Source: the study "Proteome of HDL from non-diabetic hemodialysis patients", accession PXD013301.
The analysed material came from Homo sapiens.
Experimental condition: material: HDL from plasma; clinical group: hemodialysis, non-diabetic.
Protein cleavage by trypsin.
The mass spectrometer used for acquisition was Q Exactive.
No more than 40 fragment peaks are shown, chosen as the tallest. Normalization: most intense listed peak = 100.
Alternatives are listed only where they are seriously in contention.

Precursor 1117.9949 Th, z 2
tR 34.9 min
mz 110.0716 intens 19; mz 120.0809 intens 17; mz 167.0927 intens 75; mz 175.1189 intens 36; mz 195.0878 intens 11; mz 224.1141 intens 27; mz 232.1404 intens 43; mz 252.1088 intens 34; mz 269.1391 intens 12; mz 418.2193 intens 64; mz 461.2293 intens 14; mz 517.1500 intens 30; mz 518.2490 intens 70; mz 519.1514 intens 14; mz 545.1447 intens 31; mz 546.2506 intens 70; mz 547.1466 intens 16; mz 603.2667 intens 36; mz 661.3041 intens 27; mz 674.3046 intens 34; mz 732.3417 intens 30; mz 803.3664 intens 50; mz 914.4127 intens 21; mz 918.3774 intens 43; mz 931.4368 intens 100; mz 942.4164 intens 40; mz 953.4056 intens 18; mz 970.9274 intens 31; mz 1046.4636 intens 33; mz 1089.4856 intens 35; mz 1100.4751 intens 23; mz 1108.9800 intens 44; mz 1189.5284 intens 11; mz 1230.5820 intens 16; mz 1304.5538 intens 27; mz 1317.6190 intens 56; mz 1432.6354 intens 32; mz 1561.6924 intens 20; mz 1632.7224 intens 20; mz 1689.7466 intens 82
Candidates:
1. FFGH[+57.0215]GAEDSLADQAANEWGR (55%)
2. [+57.0215]-FFGHGAEDSLADQAANEWGR (30%)
The peaks do not settle the modification site.
From protein: Serum amyloid A-1 protein (SAA1, P0DJI8)
Species: Homo sapiens
Labelled peaks (first sequence):
  931.4368 y_8
  1689.7466 y_16
  546.2506 b_4
  518.2490 a_4
  418.2193 y_3
  1317.6190 y_12
  918.3774 b_8
  232.1404 y_2
  942.4164 y_17^2+
  603.2667 b_5
  175.1189 y_1
  252.1088 internal GH[+57.0215]
  674.3046 b_6
  1046.4636 y_9
  970.9274 y_18^2+
  732.3417 y_6
  224.1141 internal GH[+57.0215]-CO
  661.3041 y_5
  1304.5538 b_12
  1100.4751 b_10-H2O
  914.4127 y_8-NH3
  1561.6924 y_14
  1632.7224 y_15
  110.0716 H immonium
  120.0809 F immonium
  1230.5820 y_11
  1189.5284 b_11